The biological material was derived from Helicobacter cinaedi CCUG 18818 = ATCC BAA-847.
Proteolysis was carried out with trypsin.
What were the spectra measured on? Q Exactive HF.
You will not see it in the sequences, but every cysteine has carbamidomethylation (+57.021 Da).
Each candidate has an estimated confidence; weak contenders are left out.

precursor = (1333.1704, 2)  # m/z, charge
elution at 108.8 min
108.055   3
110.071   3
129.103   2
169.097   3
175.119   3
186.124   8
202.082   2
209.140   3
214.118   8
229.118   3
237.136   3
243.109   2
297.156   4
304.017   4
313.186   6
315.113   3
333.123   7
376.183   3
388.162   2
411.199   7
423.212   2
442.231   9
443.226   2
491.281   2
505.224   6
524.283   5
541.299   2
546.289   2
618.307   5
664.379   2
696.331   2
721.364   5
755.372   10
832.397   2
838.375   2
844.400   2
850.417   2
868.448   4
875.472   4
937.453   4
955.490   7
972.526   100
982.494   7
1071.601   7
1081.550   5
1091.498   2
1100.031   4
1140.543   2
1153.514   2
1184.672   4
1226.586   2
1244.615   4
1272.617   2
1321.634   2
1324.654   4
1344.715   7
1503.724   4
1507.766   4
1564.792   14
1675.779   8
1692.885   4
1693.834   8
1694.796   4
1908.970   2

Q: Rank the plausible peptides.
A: NVVEVDTSEKGYCLVPPNSFALAR
Probability correct: 99%

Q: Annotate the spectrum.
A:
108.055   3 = n/a
110.071   3 = n/a
129.103   2 = n/a
169.097   3 = n/a
175.119   3 = y1
186.124   8 = a2
202.082   2 = int. NS
209.140   3 = n/a
214.118   8 = b2
229.118   3 = int. VE
237.136   3 = n/a
243.109   2 = n/a
297.156   4 = n/a
304.017   4 = n/a
313.186   6 = b3
315.113   3 = n/a
333.123   7 = n/a
376.183   3 = n/a
388.162   2 = n/a
411.199   7 = n/a
423.212   2 = n/a
442.231   9 = b4
443.226   2 = n/a
491.281   2 = n/a
505.224   6 = n/a
524.283   5 = n/a
541.299   2 = b5
546.289   2 = n/a
618.307   5 = n/a
664.379   2 = y6
696.331   2 = n/a
721.364   5 = n/a
755.372   10 = n/a
832.397   2 = n/a
838.375   2 = n/a
844.400   2 = b8
850.417   2 = n/a
868.448   4 = n/a
875.472   4 = y8
937.453   4 = n/a
955.490   7 = y9-NH3
972.526   100 = y9
982.494   7 = n/a
1071.601   7 = y10
1081.550   5 = n/a
1091.498   2 = n/a
1100.031   4 = n/a
1140.543   2 = b11-H2O
1153.514   2 = n/a
1184.672   4 = y11
1226.586   2 = n/a
1244.615   4 = n/a
1272.617   2 = n/a
1321.634   2 = b12
1324.654   4 = precursor-NH3²⁺
1344.715   7 = y12
1503.724   4 = n/a
1507.766   4 = y13
1564.792   14 = y14
1675.779   8 = b15-H2O
1692.885   4 = y15
1693.834   8 = b15
1694.796   4 = n/a
1908.970   2 = y17

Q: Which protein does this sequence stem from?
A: dCTP deaminase (dcd, A0AAI8QHP1), residues 68 to 91.